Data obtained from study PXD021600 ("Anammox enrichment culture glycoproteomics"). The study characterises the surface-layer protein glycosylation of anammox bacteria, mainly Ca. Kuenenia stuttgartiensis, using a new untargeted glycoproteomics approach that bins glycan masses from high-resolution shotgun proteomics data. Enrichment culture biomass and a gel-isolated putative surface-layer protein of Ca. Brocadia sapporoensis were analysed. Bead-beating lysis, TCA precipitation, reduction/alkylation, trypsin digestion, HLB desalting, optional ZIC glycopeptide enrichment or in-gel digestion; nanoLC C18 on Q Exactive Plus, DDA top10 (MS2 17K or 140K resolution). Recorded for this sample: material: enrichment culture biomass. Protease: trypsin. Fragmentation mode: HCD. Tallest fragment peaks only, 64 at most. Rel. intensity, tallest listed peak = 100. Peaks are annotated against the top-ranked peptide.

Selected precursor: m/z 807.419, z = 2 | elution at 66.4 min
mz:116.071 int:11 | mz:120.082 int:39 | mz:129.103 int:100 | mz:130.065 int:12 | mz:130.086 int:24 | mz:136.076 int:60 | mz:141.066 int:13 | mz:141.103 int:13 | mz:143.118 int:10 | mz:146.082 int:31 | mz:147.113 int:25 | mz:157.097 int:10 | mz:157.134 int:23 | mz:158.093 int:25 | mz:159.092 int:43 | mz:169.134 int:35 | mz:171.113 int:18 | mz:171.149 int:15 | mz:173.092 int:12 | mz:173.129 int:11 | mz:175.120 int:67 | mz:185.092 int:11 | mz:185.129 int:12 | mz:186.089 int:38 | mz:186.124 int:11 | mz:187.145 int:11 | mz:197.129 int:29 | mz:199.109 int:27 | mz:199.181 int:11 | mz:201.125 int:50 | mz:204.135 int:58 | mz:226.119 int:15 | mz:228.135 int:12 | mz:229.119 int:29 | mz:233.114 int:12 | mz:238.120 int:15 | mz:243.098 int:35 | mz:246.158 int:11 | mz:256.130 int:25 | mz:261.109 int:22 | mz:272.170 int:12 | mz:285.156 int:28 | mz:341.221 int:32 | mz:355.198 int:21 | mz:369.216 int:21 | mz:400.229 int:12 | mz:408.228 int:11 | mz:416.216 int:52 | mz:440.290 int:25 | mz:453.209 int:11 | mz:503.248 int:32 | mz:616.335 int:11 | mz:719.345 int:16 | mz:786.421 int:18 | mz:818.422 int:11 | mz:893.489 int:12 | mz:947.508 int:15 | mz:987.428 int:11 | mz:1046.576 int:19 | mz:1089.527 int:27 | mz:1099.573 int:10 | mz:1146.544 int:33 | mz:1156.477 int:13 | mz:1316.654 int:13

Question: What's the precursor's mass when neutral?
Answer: Mass (neutral) 1612.823 Da, computed as (m/z − 1.00728) × 2.

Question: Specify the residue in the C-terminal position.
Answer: Lysine, symbol K.

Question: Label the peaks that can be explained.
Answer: 129.103 -> y1-H2O | 204.135 -> y2 | 416.216 -> y4 | 169.134 -> a2 | 1146.544 -> y12 | 503.248 -> y5 | 197.129 -> b2 | 1089.527 -> y11 | 147.113 -> y1 | 256.130 -> PTG internal | 130.086 -> y1-NH3 | 355.198 -> b4 | 369.216 -> PTGL internal | 719.345 -> y7 | 238.120 -> PTG-H2O internal | 1316.654 -> y14 | 228.135 -> GLG internal | 186.124 -> y2-H2O | 616.335 -> y6

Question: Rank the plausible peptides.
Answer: VPTGLGPSSVCLSPDGK
Assignment confidence: 99%

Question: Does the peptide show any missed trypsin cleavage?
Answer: No, none.

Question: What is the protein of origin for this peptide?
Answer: Hydrazine synthase subunit beta (kuste2859, Q1Q0T4, Kuenenia stuttgartiensis), residues 350 to 366; it is shared, with other genes numbering 3.

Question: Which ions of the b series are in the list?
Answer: b2 and b4.

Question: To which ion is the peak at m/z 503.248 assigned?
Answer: The m/z 503.248 peak is y5, meaning the last 5 residues (SPDGK), charge 1+.